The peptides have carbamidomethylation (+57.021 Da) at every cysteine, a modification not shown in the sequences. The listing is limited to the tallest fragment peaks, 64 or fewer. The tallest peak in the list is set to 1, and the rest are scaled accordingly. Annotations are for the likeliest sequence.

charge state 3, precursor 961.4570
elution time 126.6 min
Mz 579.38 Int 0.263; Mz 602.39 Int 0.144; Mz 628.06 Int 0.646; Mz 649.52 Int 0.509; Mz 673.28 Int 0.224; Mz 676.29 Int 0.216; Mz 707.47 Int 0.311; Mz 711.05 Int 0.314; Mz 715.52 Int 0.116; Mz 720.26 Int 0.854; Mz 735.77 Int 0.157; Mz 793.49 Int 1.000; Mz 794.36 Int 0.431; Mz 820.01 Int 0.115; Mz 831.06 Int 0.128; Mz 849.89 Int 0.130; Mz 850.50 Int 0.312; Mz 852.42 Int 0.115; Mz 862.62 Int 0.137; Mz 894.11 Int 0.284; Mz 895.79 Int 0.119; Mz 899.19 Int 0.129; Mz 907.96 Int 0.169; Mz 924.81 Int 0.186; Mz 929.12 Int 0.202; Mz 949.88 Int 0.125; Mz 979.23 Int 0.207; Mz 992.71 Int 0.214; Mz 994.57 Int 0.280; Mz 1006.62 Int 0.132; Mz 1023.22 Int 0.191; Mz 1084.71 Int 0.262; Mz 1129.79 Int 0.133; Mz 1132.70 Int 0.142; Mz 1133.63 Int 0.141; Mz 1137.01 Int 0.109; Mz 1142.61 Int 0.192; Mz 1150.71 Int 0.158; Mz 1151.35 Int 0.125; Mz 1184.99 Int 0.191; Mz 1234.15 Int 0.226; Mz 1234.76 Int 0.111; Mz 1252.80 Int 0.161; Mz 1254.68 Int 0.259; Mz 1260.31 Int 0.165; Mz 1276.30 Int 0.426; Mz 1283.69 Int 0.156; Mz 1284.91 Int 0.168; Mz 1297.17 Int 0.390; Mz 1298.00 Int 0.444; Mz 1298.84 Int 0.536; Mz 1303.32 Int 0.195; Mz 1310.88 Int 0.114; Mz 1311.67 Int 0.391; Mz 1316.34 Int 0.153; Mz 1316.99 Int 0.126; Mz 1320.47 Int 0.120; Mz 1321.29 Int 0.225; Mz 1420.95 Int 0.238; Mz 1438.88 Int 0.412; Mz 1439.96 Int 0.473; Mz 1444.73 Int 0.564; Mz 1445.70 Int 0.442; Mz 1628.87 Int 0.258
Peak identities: 793.49 y14(2+) | 720.26 y13(2+) | 628.06 y11(2+) | 1444.73 b13 | 649.52 b12(2+) | 1445.70 b13+i | 1438.88 y13 | 850.50 b8 | 707.47 y6 | 994.57 y9 | 579.38 y5 | 1254.68 y11 | 1628.87 b15 | 1234.15 b22(2+) | 924.81 y25(3+) | 1284.91 b23(2+) | 1150.71 b11 | 1320.47 b24(2+)
Assignment: [Gln->pyro-Glu]-QPTPDKAEDNAFFPSPYSLSQYTAPK, probability 0.99
Formula: C132H188N30O43 | Bonds covered: 12 of 25 | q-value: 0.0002 | Measured neutral mass: 2881.349 Da | Residues the ladder does not order: P2-E8, D9-A11, P14-S15, P16-Y17, S18-S20, P25-K26

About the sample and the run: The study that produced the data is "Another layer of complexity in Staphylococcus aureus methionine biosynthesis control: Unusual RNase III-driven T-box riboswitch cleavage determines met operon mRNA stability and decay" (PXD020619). The sample is from Staphylococcus aureus subsp. aureus str. Newman. The digest was prepared with trypsin. Precursors were fragmented using CID. MS2 resolution: low (0.5 m/z tolerance).